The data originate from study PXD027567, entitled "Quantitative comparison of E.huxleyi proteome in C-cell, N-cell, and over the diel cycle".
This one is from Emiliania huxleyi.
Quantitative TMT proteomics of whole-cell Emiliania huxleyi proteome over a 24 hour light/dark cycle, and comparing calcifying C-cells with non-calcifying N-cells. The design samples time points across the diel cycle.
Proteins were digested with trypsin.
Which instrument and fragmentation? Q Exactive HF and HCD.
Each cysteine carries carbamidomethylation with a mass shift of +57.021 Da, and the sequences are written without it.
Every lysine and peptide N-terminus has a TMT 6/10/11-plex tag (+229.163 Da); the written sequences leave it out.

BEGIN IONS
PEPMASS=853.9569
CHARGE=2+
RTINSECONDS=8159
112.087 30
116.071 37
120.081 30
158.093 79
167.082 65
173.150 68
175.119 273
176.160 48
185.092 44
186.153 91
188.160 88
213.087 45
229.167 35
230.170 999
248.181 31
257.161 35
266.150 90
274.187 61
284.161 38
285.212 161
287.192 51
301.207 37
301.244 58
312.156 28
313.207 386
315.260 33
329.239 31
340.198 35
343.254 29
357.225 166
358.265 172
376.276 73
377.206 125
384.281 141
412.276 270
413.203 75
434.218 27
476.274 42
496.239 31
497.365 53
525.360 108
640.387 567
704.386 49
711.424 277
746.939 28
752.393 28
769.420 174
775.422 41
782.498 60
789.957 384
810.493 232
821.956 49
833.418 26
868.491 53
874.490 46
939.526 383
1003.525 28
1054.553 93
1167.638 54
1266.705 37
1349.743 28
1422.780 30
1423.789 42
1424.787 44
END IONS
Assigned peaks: y1 +R at 175.12 | y2 +V at 274.19 | y7 at 833.42 | y9 +AV at 1003.53 | b1 +M[Oxidation] at 377.21 | b2 +V at 476.27 | b4 +ID at 704.39 | b5 +A at 775.42 | b6 +V at 874.49 | y1-NH3 at 158.09 | y2-NH3 at 257.16 | y3-CH4SO at 357.23 | y7-CH4SO at 769.42 | y8-CH4SO at 868.49 | y9-CH4SO at 939.53 | y10-CH4SO at 1054.55 | y11-CH4SO at 1167.64 | y12-CH4SO at 1266.71 | b2-CH4SO at 412.28 | b3-CH4SO at 525.36 | b4-CH4SO at 640.39 | b5-CH4SO at 711.42 | b6-CH4SO at 810.49 | p-CH4SO(2+) at 821.96 | imm. R-NH3 at 112.09 | tag ion at 230.17
Sequences that fit:
#1 M[Oxidation]VIDAVPSVEM[Oxidation]VR (high, 90%)
Precursor mass error: +2.7 ppm
Share of listed intensity explained: 61%
Backbone bonds with an ion: 7 of 12
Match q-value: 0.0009
Order not shown by the fragments: I3-D4, P7-M11